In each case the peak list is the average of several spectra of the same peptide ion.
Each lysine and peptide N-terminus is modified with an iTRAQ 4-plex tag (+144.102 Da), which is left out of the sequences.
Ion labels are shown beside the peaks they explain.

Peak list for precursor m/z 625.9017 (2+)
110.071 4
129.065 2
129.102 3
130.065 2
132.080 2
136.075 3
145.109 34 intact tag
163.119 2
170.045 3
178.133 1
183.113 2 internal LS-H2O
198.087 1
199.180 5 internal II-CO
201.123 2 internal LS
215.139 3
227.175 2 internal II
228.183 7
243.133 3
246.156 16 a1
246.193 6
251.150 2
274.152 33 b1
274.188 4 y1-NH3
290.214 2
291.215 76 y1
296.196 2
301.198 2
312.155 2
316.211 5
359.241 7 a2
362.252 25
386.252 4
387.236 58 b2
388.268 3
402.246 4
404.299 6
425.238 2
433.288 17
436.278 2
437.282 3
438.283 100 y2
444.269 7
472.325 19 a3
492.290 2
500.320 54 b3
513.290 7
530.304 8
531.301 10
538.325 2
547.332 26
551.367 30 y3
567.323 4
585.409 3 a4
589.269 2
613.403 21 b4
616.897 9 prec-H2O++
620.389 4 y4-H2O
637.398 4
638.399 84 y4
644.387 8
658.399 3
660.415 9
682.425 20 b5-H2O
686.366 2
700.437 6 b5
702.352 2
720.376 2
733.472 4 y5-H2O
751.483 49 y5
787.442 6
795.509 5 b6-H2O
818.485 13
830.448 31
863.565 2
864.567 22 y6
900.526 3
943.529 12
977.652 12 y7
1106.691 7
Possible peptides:
1. EIILSIFK, 99%
Modified residues: only the fixed ones
Monoisotopic mass: 1249.7889 Da
Share of listed intensity explained: 70%

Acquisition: Species: Plasmodium falciparum. Dissociation method: HCD.